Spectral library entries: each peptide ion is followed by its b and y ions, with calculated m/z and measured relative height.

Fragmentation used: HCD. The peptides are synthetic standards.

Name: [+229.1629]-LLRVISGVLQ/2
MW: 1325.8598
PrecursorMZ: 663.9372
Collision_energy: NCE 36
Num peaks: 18
147.076 929 y(1)
260.160 589 y(2)
343.254 100 b(1)
412.800 70 b(5)^2
456.316 90 b(6)^2
484.826 350 b(7)^2
503.282 20 y(5)
534.361 999 b(8)^2
590.903 949 b(9)^2
612.439 40 b(3)
711.508 30 b(4)
824.592 50 b(5)
871.536 30 y(8)
911.624 30 b(6)
968.645 160 b(7)
984.620 90 y(9)
1067.714 380 b(8)
1180.798 180 b(9)

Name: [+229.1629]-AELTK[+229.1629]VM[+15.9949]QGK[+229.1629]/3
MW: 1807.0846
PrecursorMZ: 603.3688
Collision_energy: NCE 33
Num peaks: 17
301.207 320 b(1)
376.276 270 y(1)
430.250 370 b(2)
433.297 300 y(2)
501.323 629 b(5)^2
543.334 160 b(3)
550.858 999 b(6)^2
561.356 340 y(3)
624.375 240 b(7)^2
633.386 150 y(7)^2
644.382 480 b(4)
688.405 80 b(8)^2
689.928 240 y(8)^2
708.391 150 y(4)
716.915 50 b(9)^2
754.450 140 y(9)^2
807.460 60 y(5)

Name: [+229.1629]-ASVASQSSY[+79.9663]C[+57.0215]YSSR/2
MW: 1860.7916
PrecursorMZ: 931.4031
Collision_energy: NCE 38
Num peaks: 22
175.119 619 y(1)
262.151 290 y(2)
301.207 769 b(1)
349.183 290 y(3)
388.239 999 b(2)
487.308 799 b(3)
512.246 230 y(4)
558.345 679 b(4)
645.377 280 b(5)
672.277 110 y(5)
773.435 370 b(6)
860.468 180 b(7)
915.307 80 y(6)
947.500 170 b(8)
1002.339 130 y(7)
1089.371 180 y(8)
1190.529 90 b(9)
1304.461 340 y(10)
1350.560 80 b(10)
1375.498 330 y(11)
1474.567 90 y(12)
1561.599 180 y(13)

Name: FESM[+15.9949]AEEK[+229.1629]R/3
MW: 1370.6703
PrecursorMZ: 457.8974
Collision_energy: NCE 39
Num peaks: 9
175.119 454 y(1)
266.692 726 y(2)^2
277.118 363 b(2)
331.213 318 y(3)^2
395.735 182 y(4)^2
431.253 681 y(5)^2
504.771 182 y(6)^2
548.287 999 y(7)^2
612.808 363 y(8)^2

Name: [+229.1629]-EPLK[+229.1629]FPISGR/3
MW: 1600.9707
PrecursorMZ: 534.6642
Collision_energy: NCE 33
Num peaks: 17
175.119 160 y(1)
232.140 20 y(2)
265.158 20 y(5)^2
319.172 30 y(3)
359.213 430 b(1)
432.257 10 y(4)
463.807 280 b(4)^2
517.321 60 y(7)^2
529.309 240 y(5)
537.342 609 b(5)^2
573.863 20 y(8)^2
585.868 50 b(6)^2
622.390 999 y(9)^2
642.410 240 b(7)^2
676.378 60 y(6)
685.926 110 b(8)^2
714.437 190 b(9)^2

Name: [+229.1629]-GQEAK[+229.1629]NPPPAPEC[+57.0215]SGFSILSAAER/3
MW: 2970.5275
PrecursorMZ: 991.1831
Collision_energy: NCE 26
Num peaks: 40
175.119 67 y(1)
287.192 13 b(1)
304.162 13 y(2)
375.199 13 y(3)
415.250 13 b(2)
446.236 27 y(4)
486.798 67 b(5)^2
533.268 40 y(5)
543.819 746 b(6)^2
592.345 559 b(7)^2
615.330 27 b(4)
640.872 120 b(8)^2
646.352 40 y(6)
724.917 693 b(10)^2
762.362 133 y(14)^2
773.443 13 b(11)^2
837.964 93 b(12)^2
894.933 173 y(17)^2
917.980 27 b(13)^2
943.459 999 y(18)^2
961.496 40 b(14)^2
972.588 80 b(5)
1000.481 53 y(19)^2
1050.558 53 y(10)
1063.541 67 b(16)^2
1086.631 813 b(6)
1137.590 40 y(11)
1163.599 27 b(18)^2
1183.684 27 b(7)
1214.628 27 y(21)^2
1220.141 40 b(19)^2
1279.150 27 y(22)^2
1297.620 67 y(12)
1399.215 40 b(23)^2
1448.826 93 b(10)
1523.716 253 y(14)
1594.753 40 y(15)
1691.806 120 y(16)
1788.859 67 y(17)
1885.911 53 y(18)

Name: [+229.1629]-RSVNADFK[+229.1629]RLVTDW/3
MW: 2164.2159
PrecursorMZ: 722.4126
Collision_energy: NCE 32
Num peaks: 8
205.097 59 y(1)
320.124 29 y(2)
386.271 88 b(1)
436.743 118 b(6)^2
647.379 999 y(8)^2
688.906 29 b(8)^2
872.479 352 b(6)
890.483 59 y(13)^2

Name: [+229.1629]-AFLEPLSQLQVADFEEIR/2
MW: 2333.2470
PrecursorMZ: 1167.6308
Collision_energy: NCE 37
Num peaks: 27
175.119 210 y(1)
288.203 320 y(2)
301.207 589 b(1)
417.246 120 y(3)
448.276 769 b(2)
546.288 40 y(4)
561.360 589 b(3)
690.402 999 b(4)
693.357 739 y(5)
787.455 90 b(5)
808.384 80 y(6)
879.421 90 y(7)
900.539 120 b(6)
978.489 60 y(8)
987.571 60 b(7)
1106.548 60 y(9)
1115.630 70 b(8)
1219.632 60 y(10)
1228.714 50 b(9)
1347.690 30 y(11)
1356.772 30 b(10)
1434.722 60 y(12)
1455.841 10 b(11)
1547.806 20 y(13)
1641.905 10 b(13)
1644.859 180 y(14)
1773.902 20 y(15)

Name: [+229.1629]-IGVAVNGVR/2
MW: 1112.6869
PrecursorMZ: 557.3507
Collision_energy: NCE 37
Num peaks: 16
175.119 999 y(1)
274.187 20 y(2)
331.209 60 y(3)
343.254 300 b(1)
400.276 150 b(2)
445.252 50 y(4)
499.344 270 b(3)
544.320 50 y(5)
570.381 599 b(4)
615.357 150 y(6)
669.450 300 b(5)
714.426 80 y(7)
771.447 759 y(8)
783.493 170 b(6)
840.514 420 b(7)
939.582 180 b(8)

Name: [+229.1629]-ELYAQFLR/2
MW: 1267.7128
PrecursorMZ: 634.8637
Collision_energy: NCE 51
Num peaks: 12
175.119 629 y(1)
288.203 70 y(2)
359.213 999 b(1)
435.271 40 y(3)
472.297 999 b(2)
563.330 10 y(4)
634.367 80 y(5)
635.360 859 b(3)
706.397 270 b(4)
797.430 20 y(6)
834.456 60 b(5)
910.515 30 y(7)

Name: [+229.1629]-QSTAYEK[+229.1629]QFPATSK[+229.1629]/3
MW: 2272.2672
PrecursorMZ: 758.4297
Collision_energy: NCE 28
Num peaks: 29
358.229 160 b(1)
366.726 20 y(5)^2
376.276 60 y(1)
440.260 30 y(6)^2
445.261 40 b(2)
463.308 70 y(2)
546.308 40 b(3)
564.355 80 y(3)
617.346 50 b(4)
633.858 180 b(7)^2
635.393 40 y(4)
682.919 210 y(8)^2
697.888 430 b(8)^2
732.445 699 y(5)
747.440 70 y(9)^2
771.422 999 b(9)^2
780.409 40 b(5)
819.948 20 b(10)^2
828.972 50 y(10)^2
855.467 70 b(11)^2
864.490 60 y(11)^2
879.514 110 y(6)
905.991 40 b(12)^2
909.452 70 b(6)
915.014 40 y(12)^2
949.507 20 b(13)^2
958.530 150 y(13)^2
1007.572 20 y(7)
1394.768 10 b(8)

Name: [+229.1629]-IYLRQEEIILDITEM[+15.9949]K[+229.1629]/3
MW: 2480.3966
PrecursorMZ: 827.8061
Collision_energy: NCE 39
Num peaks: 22
343.254 230 b(1)
376.276 290 y(1)
388.255 50 b(4)^2
506.318 30 b(2)
516.806 80 b(6)^2
523.311 70 y(2)
581.327 420 b(7)^2
619.402 40 b(3)
637.869 320 b(8)^2
652.354 40 y(3)
694.411 330 b(9)^2
750.953 110 b(10)^2
753.401 140 y(4)
808.466 999 b(11)^2
865.008 110 b(12)^2
866.485 50 y(5)
915.532 60 b(13)^2
980.054 60 b(14)^2
981.512 30 y(6)
1161.646 70 b(7)
1274.731 60 b(8)
1615.926 50 b(11)

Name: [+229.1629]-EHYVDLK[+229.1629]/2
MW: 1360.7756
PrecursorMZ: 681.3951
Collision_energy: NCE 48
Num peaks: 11
359.213 999 b(1)
376.276 380 y(1)
489.360 519 y(2)
496.272 699 b(2)
604.387 170 y(3)
659.335 220 b(3)
703.455 110 y(4)
758.403 50 b(4)
866.518 60 y(5)
873.430 150 b(5)
1003.577 10 y(6)

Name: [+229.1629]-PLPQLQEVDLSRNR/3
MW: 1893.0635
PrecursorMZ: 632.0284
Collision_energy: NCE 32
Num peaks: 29
175.119 170 y(1)
223.135 10 y(3)^2
266.651 40 y(4)^2
289.162 50 y(2)
323.193 999 y(5)^2
380.707 50 y(6)^2
430.241 270 y(7)^2
440.307 400 b(2)
445.263 20 y(3)
494.762 30 y(8)^2
532.295 40 y(4)
537.360 10 b(3)
558.791 40 y(9)^2
645.379 90 y(5)
665.418 390 b(4)
727.889 350 y(12)^2
760.406 70 y(6)
778.502 190 b(5)
784.431 60 y(13)^2
803.462 70 b(12)^2
859.474 60 y(7)
860.483 240 b(13)^2
906.561 70 b(6)
988.517 40 y(8)
1035.604 160 b(7)
1116.576 20 y(9)
1134.672 20 b(8)
1249.699 290 b(9)
1362.783 10 b(10)